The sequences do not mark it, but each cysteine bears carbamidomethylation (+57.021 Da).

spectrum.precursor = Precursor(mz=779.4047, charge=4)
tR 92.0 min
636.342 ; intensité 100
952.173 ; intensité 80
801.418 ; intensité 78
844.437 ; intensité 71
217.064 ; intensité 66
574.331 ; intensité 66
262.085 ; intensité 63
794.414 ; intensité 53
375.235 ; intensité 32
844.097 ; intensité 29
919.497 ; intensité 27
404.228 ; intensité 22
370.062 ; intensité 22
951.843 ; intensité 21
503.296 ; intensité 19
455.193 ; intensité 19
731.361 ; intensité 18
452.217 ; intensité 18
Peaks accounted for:
- y3, 375.235
- y11²⁺, 636.342
- y21³⁺, 801.418
- y22³⁺, 844.097
- y24³⁺, 919.497
- y25³⁺, 951.843
- b2, 262.085
- b4-NH3, 455.193
- y22³⁺ iso1, 844.437
Ranking:
1. M(+15.99)NPLIQSLTESQLRTDIPNFRPGDTVR, probability 60%
2. something unlisted, probability 40%
Measured neutral mass: 3113.590 Da

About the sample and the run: This one is from Streptococcus mutans serotype C. The peptides come from proteins digested with trypsin. Acquired on Q Exactive HF.